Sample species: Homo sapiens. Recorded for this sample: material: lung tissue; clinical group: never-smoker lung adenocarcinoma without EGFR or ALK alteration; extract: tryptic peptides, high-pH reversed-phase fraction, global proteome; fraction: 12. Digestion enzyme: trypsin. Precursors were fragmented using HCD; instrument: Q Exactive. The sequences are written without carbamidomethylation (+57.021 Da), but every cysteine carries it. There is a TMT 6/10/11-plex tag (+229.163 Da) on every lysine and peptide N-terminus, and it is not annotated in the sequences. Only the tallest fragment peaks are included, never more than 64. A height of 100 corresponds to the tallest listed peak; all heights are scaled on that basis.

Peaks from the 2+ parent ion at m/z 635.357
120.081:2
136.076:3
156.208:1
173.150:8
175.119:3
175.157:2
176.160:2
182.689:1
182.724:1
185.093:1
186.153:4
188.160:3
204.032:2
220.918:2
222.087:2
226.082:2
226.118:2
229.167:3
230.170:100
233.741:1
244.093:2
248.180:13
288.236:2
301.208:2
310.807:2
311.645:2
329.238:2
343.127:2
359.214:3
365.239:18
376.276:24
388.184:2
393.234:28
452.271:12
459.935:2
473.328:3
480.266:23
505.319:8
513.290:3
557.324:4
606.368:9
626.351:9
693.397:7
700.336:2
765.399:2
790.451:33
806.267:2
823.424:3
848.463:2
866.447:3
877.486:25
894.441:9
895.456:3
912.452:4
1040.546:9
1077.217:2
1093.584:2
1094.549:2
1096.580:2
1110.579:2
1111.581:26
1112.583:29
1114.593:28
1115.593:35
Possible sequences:
  YSPSTEK, high
Modified residues: only the fixed ones
Calculated mass: 1268.7018 Da
Intensity explained: 57%
Cleavages seen: 6 of 6
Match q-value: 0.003
Organism: Homo sapiens
Observed mass: 1268.699 Da
Order not fixed by the main ion series: none
Annotated peaks: y1 = 376.276 | y2 = 505.319 | y3 = 606.368 | y4 = 693.397 | y5 = 790.451 | y6 = 877.486 | b1 = 393.234 | b2 = 480.266 | b5 = 765.399 | b6 = 894.441 | a1 = 365.239 | a2 = 452.271 | a6 = 866.447 | precursor-18(2+) = 626.351 | imm Y = 136.076 | intact tag = 230.170